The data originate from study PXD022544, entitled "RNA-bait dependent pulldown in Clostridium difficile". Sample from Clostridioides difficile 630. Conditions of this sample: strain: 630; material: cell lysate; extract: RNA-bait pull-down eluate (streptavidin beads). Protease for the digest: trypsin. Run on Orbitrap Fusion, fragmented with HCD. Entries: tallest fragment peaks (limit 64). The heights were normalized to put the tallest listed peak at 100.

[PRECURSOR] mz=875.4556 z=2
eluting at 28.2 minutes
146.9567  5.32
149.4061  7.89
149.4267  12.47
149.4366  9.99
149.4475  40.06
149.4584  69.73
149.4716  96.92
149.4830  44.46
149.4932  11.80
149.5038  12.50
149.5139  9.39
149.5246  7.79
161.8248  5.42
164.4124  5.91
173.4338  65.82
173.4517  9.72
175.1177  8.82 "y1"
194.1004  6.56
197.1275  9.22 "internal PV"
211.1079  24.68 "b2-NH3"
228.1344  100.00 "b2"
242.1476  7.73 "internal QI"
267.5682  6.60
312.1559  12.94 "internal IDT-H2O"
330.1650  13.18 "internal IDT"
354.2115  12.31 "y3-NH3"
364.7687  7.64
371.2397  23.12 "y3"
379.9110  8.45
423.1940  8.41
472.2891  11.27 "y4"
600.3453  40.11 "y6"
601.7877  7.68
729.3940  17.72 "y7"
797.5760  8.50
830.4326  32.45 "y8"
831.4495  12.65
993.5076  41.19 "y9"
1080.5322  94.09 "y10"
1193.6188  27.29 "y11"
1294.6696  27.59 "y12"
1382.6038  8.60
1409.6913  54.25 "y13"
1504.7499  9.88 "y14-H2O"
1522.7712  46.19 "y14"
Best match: VQIDTLSYTEGATPVR
ID confidence: 99%
Alternative assignments: none
Chemical formula: C76H124N20O27
Calculated monoisotopic mass: 1748.8945 Da
Mass error: +1.2 ppm
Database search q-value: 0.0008
Protein match: Heat shock protein 90 (Heat shock protein HtpG)(High temperature protein G) (htpG, Q18D10)
Organism: Clostridioides difficile